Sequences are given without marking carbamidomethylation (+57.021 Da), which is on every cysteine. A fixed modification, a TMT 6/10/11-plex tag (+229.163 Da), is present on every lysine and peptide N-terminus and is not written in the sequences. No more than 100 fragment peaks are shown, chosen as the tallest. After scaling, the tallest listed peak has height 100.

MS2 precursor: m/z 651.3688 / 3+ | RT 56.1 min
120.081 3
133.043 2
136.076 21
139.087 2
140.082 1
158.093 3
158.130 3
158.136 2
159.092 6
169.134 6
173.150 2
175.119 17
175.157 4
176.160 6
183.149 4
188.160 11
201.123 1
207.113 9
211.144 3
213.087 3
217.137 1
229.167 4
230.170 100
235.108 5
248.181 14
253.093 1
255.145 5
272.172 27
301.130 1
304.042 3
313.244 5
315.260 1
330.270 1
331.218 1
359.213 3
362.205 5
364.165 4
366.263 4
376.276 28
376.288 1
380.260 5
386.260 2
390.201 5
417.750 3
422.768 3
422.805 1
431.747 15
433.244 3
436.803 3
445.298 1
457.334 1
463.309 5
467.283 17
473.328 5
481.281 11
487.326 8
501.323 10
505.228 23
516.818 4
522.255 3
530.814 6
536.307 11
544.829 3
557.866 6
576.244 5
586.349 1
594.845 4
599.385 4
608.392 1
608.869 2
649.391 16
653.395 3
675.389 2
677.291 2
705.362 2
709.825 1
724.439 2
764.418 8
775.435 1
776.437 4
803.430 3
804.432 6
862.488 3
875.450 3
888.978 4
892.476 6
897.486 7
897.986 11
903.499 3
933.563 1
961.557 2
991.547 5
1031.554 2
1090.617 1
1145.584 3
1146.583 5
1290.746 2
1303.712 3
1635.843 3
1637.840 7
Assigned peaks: 376.276 is y1 +K | 536.307 is y2 +C | 649.391 is y3 +L | 764.418 is y4 +D | 892.476 is y5 +Q | 991.547 is y6 +V | 1090.617 is y7 +V | 724.439 is y8²⁺ +K | 390.201 is b1 +C | 505.228 is b2 +D | 862.488 is b3 +K | 431.747 is b3²⁺ | 961.557 is b4 +V | 481.281 is b4²⁺ | 530.814 is b5²⁺ +V | 594.845 is b6²⁺ +Q | 1303.712 is b7 +D | 875.450 is y5-NH3 | 362.205 is a1 | 933.563 is a4 | 133.043 is imm. C(cam) | 230.170 is intact tag
Proposed peptide: CDKVVQDLCK (high)
Modified residues: only the fixed ones
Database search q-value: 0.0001
Protein: Electron transfer flavoprotein subunit alpha, mitochondrial (Etfa, Q99LC5)
Residues: 60-69
Organism: Mus musculus
Measured neutral mass: 1951.085 Da
Order not fixed by the main ion series: none

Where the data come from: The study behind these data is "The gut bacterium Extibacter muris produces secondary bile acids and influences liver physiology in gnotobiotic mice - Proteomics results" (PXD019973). Biological source: Mus musculus. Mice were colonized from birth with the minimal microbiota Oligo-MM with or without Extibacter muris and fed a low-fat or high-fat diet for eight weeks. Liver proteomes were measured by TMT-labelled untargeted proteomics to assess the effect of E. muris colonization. Recorded for this sample: material: liver. Proteins were subjected to digestion with trypsin. Instrument for these spectra: Q Exactive HF.